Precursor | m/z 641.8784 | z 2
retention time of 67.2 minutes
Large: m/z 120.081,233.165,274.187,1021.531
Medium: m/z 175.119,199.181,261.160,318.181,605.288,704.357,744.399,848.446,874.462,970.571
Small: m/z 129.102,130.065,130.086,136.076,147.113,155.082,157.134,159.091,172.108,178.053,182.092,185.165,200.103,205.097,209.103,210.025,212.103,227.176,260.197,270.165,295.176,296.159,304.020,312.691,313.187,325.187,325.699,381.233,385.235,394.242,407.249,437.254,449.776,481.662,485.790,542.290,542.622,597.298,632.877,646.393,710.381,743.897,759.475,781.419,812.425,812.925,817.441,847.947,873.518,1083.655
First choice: QALPNIWTVLK [very strong]
Elemental formula: C61H99N15O15
Calculated mass: 1281.7445 Da
Mass error: -1.8 ppm
Intensity explained: 18%
Cleavages seen: 7 of 10
Protein match: Poly(A)-specific ribonuclease PNLDC1 (PNLDC1, Q8NA58)
Location: 189-199
Taxon: Homo sapiens
Residues whose order the peaks leave open: Q1-A2, W7-V9
Identified fragments:
- y1-H2O, 129.102
- y1-NH3, 130.086
- y1, 147.113
- imm(W), 159.091
- a2, 172.108
- b2-H2O, 182.092
- b2, 200.103
- y2, 260.197
- b3-H2O, 295.176
- b3-NH3, 296.159
- b3, 313.187
- y8++, 485.790
- p-H2O++, 632.877
- y5, 646.393
- y6, 759.475
- y7, 873.518
- y8, 970.571
- y9, 1083.655
Probably co-isolated: FLFGLVSEDVR [z=2] - y1 175.119, b2 261.160, y2 274.187, y5 605.288, y6 704.357, y7 817.441, y8 874.462, y9 1021.531

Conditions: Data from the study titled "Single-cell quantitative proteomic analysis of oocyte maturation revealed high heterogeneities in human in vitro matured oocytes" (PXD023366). In terms of species, the sample is from Homo sapiens. Single oocytes lysed in RapiGest, reduced with DTT, alkylated with iodoacetamide, digested with trypsin, desalted on StageTips; label-free LC-MS/MS on a Q Exactive HF. The sample: material: oocyte (single cell); time: metaphase II; treatment: in vitro maturation. The protease used was trypsin. Recorded with HCD fragmentation (instrument: Q Exactive HF).